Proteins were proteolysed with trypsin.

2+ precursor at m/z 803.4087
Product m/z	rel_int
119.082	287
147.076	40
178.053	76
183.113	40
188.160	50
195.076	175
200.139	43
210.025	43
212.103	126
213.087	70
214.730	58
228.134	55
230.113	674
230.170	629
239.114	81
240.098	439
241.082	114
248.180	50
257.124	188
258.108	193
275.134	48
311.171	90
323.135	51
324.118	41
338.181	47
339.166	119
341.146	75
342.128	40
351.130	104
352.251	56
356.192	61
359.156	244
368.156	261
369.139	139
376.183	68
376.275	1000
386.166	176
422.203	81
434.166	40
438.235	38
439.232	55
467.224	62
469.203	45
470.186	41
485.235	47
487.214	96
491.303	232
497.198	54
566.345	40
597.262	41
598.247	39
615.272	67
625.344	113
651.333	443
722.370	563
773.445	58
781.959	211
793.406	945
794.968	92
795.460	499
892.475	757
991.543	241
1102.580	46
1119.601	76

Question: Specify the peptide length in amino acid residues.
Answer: Length: 12 residues.

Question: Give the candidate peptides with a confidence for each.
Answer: TQEQQVVAAC[Carbamidomethyl]DK[TMT6plex] (0.99)

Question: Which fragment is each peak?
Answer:
  200.139 internal QV-CO
  212.103 b2-H2O
  213.087 b2-NH3
  228.134 internal QV
  230.113 b2
  230.170 cleaved tag
  240.098 internal QE-H2O
  257.124 internal QQ
  258.108 internal QE
  341.146 b3-H2O
  342.128 b3-NH3
  356.192 internal QQV
  359.156 b3
  368.156 internal QEQ-H2O
  376.275 y1
  386.166 internal QEQ
  469.203 b4-H2O
  470.186 b4-NH3
  485.235 internal EQQV
  487.214 b4
  491.303 y2
  597.262 b5-H2O
  598.247 b5-NH3
  615.272 b5
  651.333 y3
  722.370 y4
  793.406 y5
  892.475 y6
  991.543 y7
  1102.580 y8-NH3
  1119.601 y8